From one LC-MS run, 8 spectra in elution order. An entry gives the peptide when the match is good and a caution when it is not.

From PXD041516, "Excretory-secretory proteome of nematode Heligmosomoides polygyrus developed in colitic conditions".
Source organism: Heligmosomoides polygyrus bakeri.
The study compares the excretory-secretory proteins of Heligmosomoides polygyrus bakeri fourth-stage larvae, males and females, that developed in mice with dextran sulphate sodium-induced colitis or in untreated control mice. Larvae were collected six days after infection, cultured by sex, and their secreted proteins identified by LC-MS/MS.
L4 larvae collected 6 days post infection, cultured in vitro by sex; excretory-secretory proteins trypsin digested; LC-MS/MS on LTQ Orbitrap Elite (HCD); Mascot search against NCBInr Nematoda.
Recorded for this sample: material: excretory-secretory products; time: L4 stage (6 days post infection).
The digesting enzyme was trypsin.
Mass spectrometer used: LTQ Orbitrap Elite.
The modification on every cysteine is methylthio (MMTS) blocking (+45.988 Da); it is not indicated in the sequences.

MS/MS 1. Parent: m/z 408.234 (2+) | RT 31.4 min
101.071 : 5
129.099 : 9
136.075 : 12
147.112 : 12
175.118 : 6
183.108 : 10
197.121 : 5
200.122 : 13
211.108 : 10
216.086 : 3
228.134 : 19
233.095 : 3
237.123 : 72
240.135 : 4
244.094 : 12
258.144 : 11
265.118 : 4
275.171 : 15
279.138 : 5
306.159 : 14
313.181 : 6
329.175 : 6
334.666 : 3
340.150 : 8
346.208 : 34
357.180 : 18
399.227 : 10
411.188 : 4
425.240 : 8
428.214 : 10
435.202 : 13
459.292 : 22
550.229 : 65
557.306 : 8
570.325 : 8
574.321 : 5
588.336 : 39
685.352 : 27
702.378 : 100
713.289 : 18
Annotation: 147.112 -> y1, 275.171 -> y2, 346.208 -> y3, 459.292 -> y4, 588.336 -> y5, 702.378 -> y6, 228.134 -> b2, 357.180 -> b3, 258.144 -> y2-NH3, 570.325 -> y5-H2O, 685.352 -> y6-NH3, 211.108 -> b2-NH3, 340.150 -> b3-NH3, 399.227 -> parent-H2O(2+), 244.094 -> NE internal, 428.214 -> NELA internal, 101.071 -> imm Q
Peptide candidates:
#1 INELAQK (95%)
Mods: none; Monoisotopic mass: 814.4549 Da; Order not shown by the fragments: none

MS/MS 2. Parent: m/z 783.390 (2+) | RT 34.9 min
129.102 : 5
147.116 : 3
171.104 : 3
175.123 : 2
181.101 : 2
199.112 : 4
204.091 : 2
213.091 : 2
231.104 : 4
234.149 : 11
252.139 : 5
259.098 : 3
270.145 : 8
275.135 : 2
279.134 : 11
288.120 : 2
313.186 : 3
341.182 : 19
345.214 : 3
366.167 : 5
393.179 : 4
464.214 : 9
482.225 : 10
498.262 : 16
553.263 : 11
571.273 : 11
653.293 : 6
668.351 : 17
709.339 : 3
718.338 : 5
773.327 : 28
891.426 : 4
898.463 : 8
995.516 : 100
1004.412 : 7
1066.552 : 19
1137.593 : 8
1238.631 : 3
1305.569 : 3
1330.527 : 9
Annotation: 147.116 -> y1, 345.214 -> y3, 898.463 -> y8, 995.516 -> y9, 498.262 -> y9(2+), 1066.552 -> y10, 1137.593 -> y11, 1238.631 -> y12, 668.351 -> y13(2+), 571.273 -> b6, 129.102 -> y1-H2O, 482.225 -> b5-H2O, 553.263 -> b6-H2O, 270.145 -> PTA internal, 341.182 -> PTAA internal
Peptide candidates:
#1 ETPTAAPPAEQQPTK (99%)
Mods: none; Monoisotopic mass: 1564.7733 Da; Source protein: Subtilisin (HPBE_LOCUS12026, A0A183FUV9); Species: Heligmosomoides polygyrus; Order not shown by the fragments: E1-T2, P8-Q12, P13-T14

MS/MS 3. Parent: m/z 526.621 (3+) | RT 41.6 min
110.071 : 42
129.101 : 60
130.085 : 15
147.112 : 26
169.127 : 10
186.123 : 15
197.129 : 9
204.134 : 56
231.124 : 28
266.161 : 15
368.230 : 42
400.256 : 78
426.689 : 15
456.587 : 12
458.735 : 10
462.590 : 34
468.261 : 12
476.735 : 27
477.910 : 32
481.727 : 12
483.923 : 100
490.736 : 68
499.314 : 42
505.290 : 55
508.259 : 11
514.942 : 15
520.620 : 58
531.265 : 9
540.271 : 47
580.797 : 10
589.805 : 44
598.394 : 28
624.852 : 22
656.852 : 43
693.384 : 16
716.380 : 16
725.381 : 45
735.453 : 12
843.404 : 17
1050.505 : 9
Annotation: none
Peptide candidates: not identified

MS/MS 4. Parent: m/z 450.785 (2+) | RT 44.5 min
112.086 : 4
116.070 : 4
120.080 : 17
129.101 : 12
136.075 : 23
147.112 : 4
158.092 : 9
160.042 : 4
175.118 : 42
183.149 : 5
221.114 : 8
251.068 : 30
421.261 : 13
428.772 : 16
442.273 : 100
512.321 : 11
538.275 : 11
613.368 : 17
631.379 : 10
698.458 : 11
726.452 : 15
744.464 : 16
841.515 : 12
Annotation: 175.118 -> y1, 631.379 -> y5, 744.464 -> y6, 512.321 -> b4, 613.368 -> b5, 726.452 -> b6, 158.092 -> y1-NH3, 698.458 -> a6, 442.273 -> parent-NH3(2+), 112.086 -> imm R-NH3
Peptide candidates:
#1 RLIETIR (90%)
Mods: none; Monoisotopic mass: 899.5553 Da; Order not shown by the fragments: I3-E4

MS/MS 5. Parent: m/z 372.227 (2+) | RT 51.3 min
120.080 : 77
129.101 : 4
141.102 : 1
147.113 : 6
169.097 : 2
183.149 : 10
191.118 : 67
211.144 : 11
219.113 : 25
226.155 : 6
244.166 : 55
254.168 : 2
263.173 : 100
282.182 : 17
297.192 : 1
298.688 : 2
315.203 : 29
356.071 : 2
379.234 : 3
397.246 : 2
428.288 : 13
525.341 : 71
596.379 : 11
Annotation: 147.113 -> y1, 244.166 -> y2, 315.203 -> b3, 129.101 -> y1-H2O, 226.155 -> y2-H2O, 297.192 -> b3-H2O
Peptide candidates:
#1 KSVNAPK (45%)
#2 none of these (55%)

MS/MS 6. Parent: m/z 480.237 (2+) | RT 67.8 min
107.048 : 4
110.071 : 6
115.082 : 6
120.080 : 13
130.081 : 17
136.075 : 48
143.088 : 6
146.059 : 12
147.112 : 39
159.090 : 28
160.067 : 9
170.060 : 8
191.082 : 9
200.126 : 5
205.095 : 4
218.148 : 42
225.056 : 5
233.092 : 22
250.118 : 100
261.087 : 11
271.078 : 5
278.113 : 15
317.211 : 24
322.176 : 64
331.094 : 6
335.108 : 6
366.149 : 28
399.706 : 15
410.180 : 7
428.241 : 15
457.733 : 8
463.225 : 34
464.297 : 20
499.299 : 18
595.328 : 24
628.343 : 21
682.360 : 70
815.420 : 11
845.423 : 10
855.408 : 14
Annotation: 147.112 -> y1, 218.148 -> y2, 595.328 -> y5, 682.360 -> y6, 845.423 -> y7, 278.113 -> b2, 261.087 -> b2-NH3, 250.118 -> a2, 366.149 -> SMF internal, 120.080 -> imm F, 136.075 -> imm Y
Peptide candidates:
#1 NYSMFVAK (90%)
Mods: none; Monoisotopic mass: 958.4582 Da; Source protein: DNA-directed RNA polymerase (HPBE_LOCUS15579, A0A183G2N6); Species: Heligmosomoides polygyrus; Order not shown by the fragments: M4-V6

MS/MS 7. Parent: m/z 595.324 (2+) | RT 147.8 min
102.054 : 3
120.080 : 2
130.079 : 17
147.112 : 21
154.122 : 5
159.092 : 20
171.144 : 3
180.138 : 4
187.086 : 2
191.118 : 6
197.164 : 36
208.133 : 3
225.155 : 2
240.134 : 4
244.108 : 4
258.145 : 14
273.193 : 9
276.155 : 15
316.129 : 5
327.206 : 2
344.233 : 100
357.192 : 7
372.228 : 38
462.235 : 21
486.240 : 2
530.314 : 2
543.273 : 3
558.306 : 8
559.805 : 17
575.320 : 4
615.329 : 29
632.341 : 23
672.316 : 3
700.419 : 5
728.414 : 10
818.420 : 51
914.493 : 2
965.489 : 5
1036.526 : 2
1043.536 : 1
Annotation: none
Peptide candidates: unknown

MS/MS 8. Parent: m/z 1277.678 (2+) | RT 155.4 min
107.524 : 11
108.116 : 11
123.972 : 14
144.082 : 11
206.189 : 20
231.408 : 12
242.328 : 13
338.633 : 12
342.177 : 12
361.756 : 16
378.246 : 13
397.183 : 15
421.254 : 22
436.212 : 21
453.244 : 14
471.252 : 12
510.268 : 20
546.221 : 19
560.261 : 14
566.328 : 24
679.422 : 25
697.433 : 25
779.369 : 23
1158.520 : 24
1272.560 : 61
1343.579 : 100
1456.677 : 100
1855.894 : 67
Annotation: none
Peptide candidates: unidentified